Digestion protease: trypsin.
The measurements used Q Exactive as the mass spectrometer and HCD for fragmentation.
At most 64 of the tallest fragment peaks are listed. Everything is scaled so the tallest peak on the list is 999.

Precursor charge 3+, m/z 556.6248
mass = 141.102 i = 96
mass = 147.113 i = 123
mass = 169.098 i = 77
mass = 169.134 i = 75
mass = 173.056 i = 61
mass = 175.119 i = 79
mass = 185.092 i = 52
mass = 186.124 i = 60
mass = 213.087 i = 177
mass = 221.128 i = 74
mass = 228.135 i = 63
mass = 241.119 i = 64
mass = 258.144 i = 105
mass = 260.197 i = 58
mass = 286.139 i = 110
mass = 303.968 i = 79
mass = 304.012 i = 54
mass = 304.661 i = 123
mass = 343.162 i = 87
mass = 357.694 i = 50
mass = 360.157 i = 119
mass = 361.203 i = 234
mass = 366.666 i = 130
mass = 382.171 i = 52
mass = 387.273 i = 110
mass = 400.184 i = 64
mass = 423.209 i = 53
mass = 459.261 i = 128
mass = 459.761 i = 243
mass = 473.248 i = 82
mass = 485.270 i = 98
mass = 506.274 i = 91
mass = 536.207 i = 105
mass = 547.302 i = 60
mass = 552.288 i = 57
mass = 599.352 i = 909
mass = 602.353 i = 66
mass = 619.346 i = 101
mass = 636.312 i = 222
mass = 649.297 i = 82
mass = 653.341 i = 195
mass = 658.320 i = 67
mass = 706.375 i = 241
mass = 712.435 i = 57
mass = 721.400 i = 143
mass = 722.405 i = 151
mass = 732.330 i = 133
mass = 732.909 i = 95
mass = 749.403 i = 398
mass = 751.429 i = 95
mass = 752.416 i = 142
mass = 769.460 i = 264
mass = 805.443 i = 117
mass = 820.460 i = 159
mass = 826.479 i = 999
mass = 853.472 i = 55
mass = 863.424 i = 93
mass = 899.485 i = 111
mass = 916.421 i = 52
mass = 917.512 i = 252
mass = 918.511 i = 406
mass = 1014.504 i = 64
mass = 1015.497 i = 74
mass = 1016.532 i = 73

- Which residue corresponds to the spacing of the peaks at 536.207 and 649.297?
  The separation is 113.090, consistent with leucine or isoleucine (L/I) at residue mass 113.084.

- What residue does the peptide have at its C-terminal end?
  The residue is lysine (K).

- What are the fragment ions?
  {"147.113": "y1", "619.346": "y6", "706.375": "y7", "805.443": "y8", "918.511": "y9", "459.761": "y9^2+", "602.353": "y12^2+", "536.207": "b5", "649.297": "b6", "863.424": "b8", "732.330": "b7-H2O", "366.666": "b7-H2O^2+", "423.209": "b8-H2O^2+", "258.144": "int(SGL)"}

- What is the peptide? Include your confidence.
  HDDPALTLVSGLTSNK, 0.99

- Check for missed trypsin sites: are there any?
  No.

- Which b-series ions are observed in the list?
  b5, b6 and b8.

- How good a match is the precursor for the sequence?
  Referenced to the computed m/z of 556.6248, the error is 0.0 ppm.

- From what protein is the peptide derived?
  Pyridoxal-dependent decarboxylase domain-containing protein 1 (PDXDC1, A7MBC2), residues 317 to 332.